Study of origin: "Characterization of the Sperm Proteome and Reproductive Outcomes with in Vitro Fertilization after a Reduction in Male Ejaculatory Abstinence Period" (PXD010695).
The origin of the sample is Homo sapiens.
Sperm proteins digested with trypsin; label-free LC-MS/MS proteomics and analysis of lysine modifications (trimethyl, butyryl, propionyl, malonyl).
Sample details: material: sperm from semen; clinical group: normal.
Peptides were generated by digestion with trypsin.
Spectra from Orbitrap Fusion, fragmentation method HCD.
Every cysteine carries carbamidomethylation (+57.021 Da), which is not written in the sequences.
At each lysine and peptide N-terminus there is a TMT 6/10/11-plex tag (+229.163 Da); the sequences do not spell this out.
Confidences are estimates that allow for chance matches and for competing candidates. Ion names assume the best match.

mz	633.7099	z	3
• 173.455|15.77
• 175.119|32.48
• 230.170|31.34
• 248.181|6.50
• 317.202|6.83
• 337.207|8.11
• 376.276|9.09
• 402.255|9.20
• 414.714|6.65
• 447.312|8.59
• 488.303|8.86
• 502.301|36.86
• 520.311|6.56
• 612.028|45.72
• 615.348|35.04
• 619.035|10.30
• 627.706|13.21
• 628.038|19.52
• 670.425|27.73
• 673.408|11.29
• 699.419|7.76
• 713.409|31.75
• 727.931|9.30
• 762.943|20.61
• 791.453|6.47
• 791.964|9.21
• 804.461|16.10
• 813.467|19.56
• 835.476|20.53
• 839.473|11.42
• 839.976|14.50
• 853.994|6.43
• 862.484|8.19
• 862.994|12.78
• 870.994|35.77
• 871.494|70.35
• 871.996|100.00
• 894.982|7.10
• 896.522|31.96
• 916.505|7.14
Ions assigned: y1 (175.119), intact tag (230.170), b1 (317.202), b6(2+) (502.301), b8(2+) (615.348), precursor-H2O(3+) (627.706), precursor-NH3(3+) (628.038), y6 (670.425), b10(2+) (713.409), y12(2+) (727.931), b11(2+) (762.943), y13(2+) (791.964), b12-H2O(2+) (804.461), b12(2+) (813.467), b13-H2O(2+) (853.994), b13(2+) (862.994), y8 (896.522)
First choice: SQSGGKPEPVVTVR
ID confidence: 99%
Close rivals: none close
Mods: only the fixed ones; Monoisotopic mass: 1898.0991 Da; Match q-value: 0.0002; Protein match: Golgi-associated RAB2 interactor protein 5B (GARIN5B, Q8N5Q1); Position in protein: 580-593; Residues the ladder does not order: S3-K6, P7-E8, P9-V10